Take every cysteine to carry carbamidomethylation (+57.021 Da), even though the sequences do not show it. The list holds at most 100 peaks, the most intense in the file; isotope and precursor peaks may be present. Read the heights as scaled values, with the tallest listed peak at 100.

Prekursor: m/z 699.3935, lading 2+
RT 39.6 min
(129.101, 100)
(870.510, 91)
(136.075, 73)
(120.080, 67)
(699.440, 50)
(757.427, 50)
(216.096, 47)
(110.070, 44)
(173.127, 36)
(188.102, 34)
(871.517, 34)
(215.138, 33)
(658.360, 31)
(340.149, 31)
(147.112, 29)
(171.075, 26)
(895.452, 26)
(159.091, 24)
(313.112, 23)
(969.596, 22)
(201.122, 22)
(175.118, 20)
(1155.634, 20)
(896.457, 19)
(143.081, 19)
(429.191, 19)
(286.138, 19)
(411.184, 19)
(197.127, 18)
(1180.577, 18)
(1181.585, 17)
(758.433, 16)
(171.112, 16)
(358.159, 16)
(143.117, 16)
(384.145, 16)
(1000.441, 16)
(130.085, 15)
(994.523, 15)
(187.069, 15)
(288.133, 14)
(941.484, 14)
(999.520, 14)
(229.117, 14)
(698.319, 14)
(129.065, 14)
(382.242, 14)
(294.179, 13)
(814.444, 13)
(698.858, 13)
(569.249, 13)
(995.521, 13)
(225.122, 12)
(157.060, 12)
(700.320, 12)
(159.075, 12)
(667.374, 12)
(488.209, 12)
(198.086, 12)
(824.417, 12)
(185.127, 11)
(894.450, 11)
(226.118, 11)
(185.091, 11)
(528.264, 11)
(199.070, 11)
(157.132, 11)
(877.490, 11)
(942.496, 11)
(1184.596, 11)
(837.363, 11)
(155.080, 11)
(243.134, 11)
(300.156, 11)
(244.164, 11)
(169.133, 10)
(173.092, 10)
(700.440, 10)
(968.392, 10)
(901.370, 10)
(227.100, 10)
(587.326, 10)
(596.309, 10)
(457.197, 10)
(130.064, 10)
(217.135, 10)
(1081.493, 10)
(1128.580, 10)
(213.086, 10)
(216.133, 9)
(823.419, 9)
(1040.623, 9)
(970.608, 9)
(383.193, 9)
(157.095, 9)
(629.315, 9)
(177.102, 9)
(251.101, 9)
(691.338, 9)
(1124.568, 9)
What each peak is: 175.12 is y1 +R, 587.33 is y5, 658.36 is y6 +A, 757.43 is y7 +V, 870.51 is y8 +I, 969.60 is y9 +V, 1040.62 is y10 +A, 1155.63 is y11 +D, 243.13 is b2 +EL, 358.16 is b3 +D, 429.19 is b4 +A, 528.26 is b5 +V, 225.12 is b2-H2O, 340.15 is b3-H2O, 411.18 is b4-H2O, 215.14 is a2, 286.14 is int. DAV, 300.16 is int. LDA, 758.43 is y7 isotope, 871.52 is y8 isotope
Candidates:
1. ELDAVIVANNIAR (99%)
PTMs: none | Molecular formula: C60H104N18O20 | Theoretical neutral mass: 1396.7674 Da | Mass error: +3.6 ppm | Share of listed intensity explained: 26% | Bonds covered: 8 of 12 | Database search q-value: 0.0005 | Observed mass: 1396.772 Da

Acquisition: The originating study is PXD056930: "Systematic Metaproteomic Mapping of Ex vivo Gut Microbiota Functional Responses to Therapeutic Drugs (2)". Conditions of this sample: organism: human gut metagenome; material: feces (ex vivo cultured gut microbiota). The proteins were cleaved with trypsin. The instrument was Orbitrap Exploris 480, and the fragmentation method was HCD.